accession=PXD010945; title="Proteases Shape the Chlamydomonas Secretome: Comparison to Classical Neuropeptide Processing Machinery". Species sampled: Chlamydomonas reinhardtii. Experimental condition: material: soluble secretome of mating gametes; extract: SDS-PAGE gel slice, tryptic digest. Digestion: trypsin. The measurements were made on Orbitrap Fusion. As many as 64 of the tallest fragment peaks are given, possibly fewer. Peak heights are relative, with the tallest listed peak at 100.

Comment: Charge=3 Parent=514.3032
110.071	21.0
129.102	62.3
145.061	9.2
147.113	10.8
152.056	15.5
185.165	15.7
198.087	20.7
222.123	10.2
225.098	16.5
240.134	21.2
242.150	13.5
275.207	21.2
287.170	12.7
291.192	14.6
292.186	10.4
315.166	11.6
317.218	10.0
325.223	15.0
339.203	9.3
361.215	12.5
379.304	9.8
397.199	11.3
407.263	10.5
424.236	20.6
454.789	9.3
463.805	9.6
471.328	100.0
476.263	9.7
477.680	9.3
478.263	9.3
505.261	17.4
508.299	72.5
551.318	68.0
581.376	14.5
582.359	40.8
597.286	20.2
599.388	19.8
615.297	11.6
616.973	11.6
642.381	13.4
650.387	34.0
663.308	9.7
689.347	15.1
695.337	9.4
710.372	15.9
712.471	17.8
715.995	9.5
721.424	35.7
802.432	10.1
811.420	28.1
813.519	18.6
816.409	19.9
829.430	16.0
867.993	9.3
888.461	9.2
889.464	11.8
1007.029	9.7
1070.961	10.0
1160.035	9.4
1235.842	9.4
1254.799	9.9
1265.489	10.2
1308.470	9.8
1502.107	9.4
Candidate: EKVEELTIQPVKK (near certain, 99%)
Bonds covered: 8 of 12
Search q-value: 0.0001
Source protein: 3-phosphoshikimate 1-carboxyvinyltransferase (CHLRE_03g181300v5, A8JH48)
Location: 67-79
Annotation:
110.071	21.0 = unassigned
129.102	62.3 = y1-H2O
145.061	9.2 = unassigned
147.113	10.8 = y1
152.056	15.5 = unassigned
185.165	15.7 = unassigned
198.087	20.7 = unassigned
222.123	10.2 = unassigned
225.098	16.5 = unassigned
240.134	21.2 = b2-H2O
242.150	13.5 = unassigned
275.207	21.2 = y2
287.170	12.7 = unassigned
291.192	14.6 = unassigned
292.186	10.4 = unassigned
315.166	11.6 = unassigned
317.218	10.0 = unassigned
325.223	15.0 = int. PVK
339.203	9.3 = b3-H2O
361.215	12.5 = unassigned
379.304	9.8 = unassigned
397.199	11.3 = unassigned
407.263	10.5 = y7++
424.236	20.6 = unassigned
454.789	9.3 = unassigned
463.805	9.6 = y8++
471.328	100.0 = y4
476.263	9.7 = unassigned
477.680	9.3 = unassigned
478.263	9.3 = unassigned
505.261	17.4 = unassigned
508.299	72.5 = precursor-H2O+++
551.318	68.0 = unassigned
581.376	14.5 = unassigned
582.359	40.8 = y5-NH3
597.286	20.2 = b5-H2O
599.388	19.8 = y5
615.297	11.6 = b5
616.973	11.6 = unassigned
642.381	13.4 = y11++
650.387	34.0 = unassigned
663.308	9.7 = unassigned
689.347	15.1 = unassigned
695.337	9.4 = unassigned
710.372	15.9 = b6-H2O
712.471	17.8 = y6
715.995	9.5 = unassigned
721.424	35.7 = unassigned
802.432	10.1 = unassigned
811.420	28.1 = b7-H2O
813.519	18.6 = y7
816.409	19.9 = unassigned
829.430	16.0 = b7
867.993	9.3 = unassigned
888.461	9.2 = unassigned
889.464	11.8 = unassigned
1007.029	9.7 = unassigned
1070.961	10.0 = unassigned
1160.035	9.4 = unassigned
1235.842	9.4 = unassigned
1254.799	9.9 = unassigned
1265.489	10.2 = unassigned
1308.470	9.8 = unassigned
1502.107	9.4 = unassigned